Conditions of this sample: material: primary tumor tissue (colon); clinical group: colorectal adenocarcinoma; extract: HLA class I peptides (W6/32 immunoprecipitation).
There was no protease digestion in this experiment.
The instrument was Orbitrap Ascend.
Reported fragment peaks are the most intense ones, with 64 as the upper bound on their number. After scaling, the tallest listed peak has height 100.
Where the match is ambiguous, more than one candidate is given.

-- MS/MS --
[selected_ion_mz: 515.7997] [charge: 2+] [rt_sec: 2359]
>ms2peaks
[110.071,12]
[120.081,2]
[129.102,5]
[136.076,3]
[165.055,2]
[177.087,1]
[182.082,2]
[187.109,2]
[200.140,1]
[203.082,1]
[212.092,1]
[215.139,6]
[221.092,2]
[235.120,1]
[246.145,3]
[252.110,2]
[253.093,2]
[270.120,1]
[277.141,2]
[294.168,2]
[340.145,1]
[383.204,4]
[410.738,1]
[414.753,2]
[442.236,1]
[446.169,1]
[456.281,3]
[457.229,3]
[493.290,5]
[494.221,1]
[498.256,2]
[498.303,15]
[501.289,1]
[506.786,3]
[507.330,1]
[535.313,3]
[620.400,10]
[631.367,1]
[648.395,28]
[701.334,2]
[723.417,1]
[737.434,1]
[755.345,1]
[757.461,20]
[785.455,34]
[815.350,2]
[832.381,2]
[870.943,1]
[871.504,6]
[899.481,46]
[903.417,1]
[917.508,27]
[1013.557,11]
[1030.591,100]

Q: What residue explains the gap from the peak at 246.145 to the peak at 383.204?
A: Spacing 137.059 -> histidine (H), residue mass 137.059.

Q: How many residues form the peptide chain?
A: 9 residues long.

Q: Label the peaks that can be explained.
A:
y2	246.145
y3	383.204
y7	737.434
b2	294.168
b5	535.313
b6	648.395
b7	785.455
b2-NH3	277.141
b6-NH3	631.367
a6	620.400
a7	757.461
prec	1030.591
imm. H	110.071

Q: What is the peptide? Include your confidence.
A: HRAGLLHNI
Est. probability: 99%
Also possible: nothing close

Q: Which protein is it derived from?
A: DNA-dependent protein kinase catalytic subunit (PRKDC, P78527), residues 1459 to 1467.

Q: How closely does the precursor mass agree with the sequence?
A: We calculate m/z 515.7989, so the error is +1.6 ppm.

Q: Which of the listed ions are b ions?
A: b2, b5, b6 and b7.